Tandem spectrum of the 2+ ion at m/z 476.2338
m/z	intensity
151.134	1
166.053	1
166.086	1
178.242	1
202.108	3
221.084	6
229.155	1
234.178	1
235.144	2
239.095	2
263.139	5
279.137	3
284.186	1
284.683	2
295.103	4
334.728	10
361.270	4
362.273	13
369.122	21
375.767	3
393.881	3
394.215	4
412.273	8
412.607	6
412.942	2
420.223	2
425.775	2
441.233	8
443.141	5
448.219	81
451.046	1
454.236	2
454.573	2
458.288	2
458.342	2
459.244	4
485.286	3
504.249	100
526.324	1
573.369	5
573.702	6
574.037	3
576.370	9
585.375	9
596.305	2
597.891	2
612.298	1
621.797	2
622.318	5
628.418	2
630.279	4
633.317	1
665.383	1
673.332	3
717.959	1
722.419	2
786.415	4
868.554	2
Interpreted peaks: y1 +M(ox) (166.053); y2 +L (279.137); y4 +PQ (504.249); b2 +VY (263.139); b4 +GQ (448.219); b6 +PQ (673.332); b7 +L (786.415); a2 (235.144); a4 (420.223)
Possible identities:
1. VYGQPQLM(ox) (confident, 99%)
PTMs: oxidation on M8
Elemental formula: C42H66N10O13S
Precursor error: -0.1 ppm
Intensity explained: 52%
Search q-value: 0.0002
Observed mass: 950.453 Da
Stretches of unproven order: V1-Y2, G3-Q4, P5-Q6

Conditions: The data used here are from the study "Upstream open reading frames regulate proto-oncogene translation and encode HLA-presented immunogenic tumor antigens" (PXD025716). Source species: Homo sapiens. Sample conditions: material: CD34-enriched hematopoietic progenitor cells from mobilized blood; clinical group: benign (no hematological malignancy); extract: HLA class I peptides (W6/32 immunoaffinity); method: nano-LC-MS/MS, Orbitrap Fusion Lumos, CID, positive. Sample preparation did not include digestion with a protease. The method of fragmentation was CID.